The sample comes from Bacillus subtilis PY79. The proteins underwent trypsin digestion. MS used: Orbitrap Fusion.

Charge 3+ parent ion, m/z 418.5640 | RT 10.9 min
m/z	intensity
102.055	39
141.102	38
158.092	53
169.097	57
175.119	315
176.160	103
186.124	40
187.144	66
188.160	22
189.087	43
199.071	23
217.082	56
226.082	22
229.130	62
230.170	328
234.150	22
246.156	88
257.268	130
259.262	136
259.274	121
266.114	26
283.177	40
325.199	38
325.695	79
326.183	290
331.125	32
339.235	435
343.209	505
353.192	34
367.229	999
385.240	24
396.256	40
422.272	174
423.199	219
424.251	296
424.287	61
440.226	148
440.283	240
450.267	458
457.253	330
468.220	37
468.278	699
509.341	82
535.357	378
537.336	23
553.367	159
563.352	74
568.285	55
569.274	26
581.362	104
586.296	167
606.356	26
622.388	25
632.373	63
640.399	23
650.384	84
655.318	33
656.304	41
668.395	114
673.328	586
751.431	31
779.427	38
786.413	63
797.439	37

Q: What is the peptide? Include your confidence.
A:
* (tmt)-HTLSENPAR, 99%

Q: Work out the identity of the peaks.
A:
102.055 → imm E
141.102 → PA-CO internal
158.092 → y1-NH3
169.097 → PA internal
175.119 → y1
189.087 → SE-CO internal
199.071 → SE-H2O internal
217.082 → SE internal
229.130 → y4++
230.170 → tag ion
246.156 → y2
325.199 → y3-H2O
325.695 → b4-H2O++
326.183 → y3-NH3
331.125 → SEN internal
339.235 → a1
343.209 → y3
367.229 → b1
440.226 → y4-NH3
440.283 → a2
450.267 → b2-H2O
457.253 → y4
468.278 → b2
553.367 → a3
563.352 → b3-H2O
568.285 → y5-H2O
569.274 → y5-NH3
581.362 → b3
586.296 → y5
640.399 → a4
650.384 → b4-H2O
655.318 → y6-H2O
656.304 → y6-NH3
668.395 → b4
673.328 → y6
779.427 → b5-H2O
786.413 → y7
797.439 → b5